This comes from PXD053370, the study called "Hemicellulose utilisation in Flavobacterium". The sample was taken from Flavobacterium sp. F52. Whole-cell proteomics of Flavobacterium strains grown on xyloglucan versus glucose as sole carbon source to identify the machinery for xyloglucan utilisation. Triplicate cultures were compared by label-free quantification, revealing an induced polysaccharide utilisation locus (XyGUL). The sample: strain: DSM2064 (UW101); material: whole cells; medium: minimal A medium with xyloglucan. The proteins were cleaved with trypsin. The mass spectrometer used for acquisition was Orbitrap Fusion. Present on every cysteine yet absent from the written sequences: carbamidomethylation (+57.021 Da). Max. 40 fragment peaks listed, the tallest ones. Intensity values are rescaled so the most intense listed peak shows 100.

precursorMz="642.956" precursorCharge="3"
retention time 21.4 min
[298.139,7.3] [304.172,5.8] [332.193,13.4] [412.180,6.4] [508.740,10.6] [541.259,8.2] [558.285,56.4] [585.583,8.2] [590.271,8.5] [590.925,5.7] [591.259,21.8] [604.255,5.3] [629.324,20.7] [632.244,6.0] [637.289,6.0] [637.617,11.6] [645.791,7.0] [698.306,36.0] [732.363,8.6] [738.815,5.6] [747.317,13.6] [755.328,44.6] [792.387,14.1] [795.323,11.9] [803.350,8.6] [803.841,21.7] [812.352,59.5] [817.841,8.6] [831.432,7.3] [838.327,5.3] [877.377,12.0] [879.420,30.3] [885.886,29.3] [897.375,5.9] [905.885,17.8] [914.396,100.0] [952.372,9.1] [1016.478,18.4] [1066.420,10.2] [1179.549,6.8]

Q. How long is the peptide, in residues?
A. 17 residues in total.

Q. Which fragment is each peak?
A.
* 332.193 = y3 +ANK
* 558.285 = y5 +PE
* 629.324 = y6 +A
* 792.387 = y7 +Y
* 879.420 = y8 +S
* 1016.478 = y9 +H
* 508.740 = y9(2+)
* 1179.549 = y10 +Y
* 590.271 = y10(2+)
* 698.306 = y12(2+) +SE
* 755.328 = y13(2+) +N
* 812.352 = y14(2+) +N
* 885.886 = y15(2+) +F
* 590.925 = y15(3+)
* 914.396 = y16(2+) +G
* 541.259 = y5-NH3
* 645.791 = y11-H2O(2+)
* 803.350 = y14-H2O(2+)
* 803.841 = y14-NH3(2+)
* 877.377 = y15-NH3(2+)
* 905.885 = y16-NH3(2+)
* 637.289 = precursor-NH3(3+)
* 298.139 = internal APE
* 412.180 = internal PEAN

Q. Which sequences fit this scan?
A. VGFNNSEYHSYAPEANK
Assignment confidence: 99%